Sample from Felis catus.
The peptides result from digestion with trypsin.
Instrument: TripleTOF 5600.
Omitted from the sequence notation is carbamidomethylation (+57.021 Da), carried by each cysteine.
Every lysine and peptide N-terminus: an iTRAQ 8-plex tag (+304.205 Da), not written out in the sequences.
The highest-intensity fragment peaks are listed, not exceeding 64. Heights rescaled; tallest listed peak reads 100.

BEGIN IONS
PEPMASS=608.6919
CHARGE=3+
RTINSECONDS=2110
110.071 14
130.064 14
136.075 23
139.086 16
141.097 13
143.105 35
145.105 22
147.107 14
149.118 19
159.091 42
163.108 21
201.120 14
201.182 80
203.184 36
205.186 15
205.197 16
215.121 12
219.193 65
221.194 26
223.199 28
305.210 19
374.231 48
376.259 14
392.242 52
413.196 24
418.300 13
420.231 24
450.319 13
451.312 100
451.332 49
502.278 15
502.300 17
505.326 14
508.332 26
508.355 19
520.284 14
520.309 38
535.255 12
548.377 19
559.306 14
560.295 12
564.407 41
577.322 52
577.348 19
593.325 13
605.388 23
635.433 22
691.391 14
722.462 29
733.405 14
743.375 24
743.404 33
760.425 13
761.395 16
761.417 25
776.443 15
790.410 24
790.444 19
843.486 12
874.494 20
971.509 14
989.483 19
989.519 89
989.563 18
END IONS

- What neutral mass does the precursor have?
  1823.054 Da, i.e. (m/z − 1.00728) × 3.

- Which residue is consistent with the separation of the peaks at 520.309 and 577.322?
  The interval measures 57.013 and matches glycine (G), residue mass 57.021.

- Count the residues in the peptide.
  The peptide has 12 residues.

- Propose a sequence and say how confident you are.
  SQGPSLDLSALK, near certain, 99%

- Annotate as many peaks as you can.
  y1+ at 451.312 | y2+ at 564.407 | y3+ at 635.433 | y4+ at 722.462 | b1+ at 392.242 | b2+ at 520.309 | b3+ at 577.322 | b5+ at 761.417 | b6+ at 874.494 | b7+ at 989.519 | b2-H2O+ at 502.300 | b3-H2O+ at 559.306 | b3-NH3+ at 560.295 | b5-H2O+ at 743.404 | b7-H2O+ at 971.509 | tag ion at 305.210

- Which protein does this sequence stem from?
  Formin like 1 (FMNL1, A0ABI7WYB4), residues 704 to 715.

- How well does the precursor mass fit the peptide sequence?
  Taking 608.6944 as the calculated m/z, the error equals -4.1 ppm.

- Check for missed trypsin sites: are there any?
  No, none.